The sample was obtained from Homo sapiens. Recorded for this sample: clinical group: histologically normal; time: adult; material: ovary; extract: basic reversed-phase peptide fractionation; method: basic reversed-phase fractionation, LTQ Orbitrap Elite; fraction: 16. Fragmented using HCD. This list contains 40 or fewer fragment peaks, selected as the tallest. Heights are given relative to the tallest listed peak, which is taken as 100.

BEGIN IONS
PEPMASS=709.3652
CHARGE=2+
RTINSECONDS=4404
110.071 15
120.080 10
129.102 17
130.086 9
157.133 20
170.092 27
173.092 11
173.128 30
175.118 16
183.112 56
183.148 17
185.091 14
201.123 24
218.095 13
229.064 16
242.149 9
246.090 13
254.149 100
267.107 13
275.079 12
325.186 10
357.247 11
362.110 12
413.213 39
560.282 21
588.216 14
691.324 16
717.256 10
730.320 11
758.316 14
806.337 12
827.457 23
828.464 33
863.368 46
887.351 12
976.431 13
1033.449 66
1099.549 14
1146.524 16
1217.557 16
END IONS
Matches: {"VTAIGIGDMFHEK": 0.90}
PTMs: none
Elemental formula: C63H100N16O19S
Theoretical neutral mass: 1416.7071 Da
Bond coverage: 5 of 12
Protein: Collagen alpha-2(VI) chain (COL6A2, P12110)
Taxon: Homo sapiens
Measured neutral mass: 1416.716 Da
Stretches of unproven order: V1-T2, A3-I6, G7-D8, H11-K13
Identified fragments:
* 110.07 = imm. H
* 120.08 = imm. F
* 129.10 = y1-H2O
* 130.09 = y1-NH3
* 173.09 = int(TA)
* 173.13 = a2
* 183.11 = b2-H2O
* 201.12 = b2
* 242.15 = int(AIG)
* 254.15 = b3-H2O
* 267.11 = int(HE)
* 413.21 = y3
* 560.28 = y4
* 691.32 = y5
* 863.37 = y7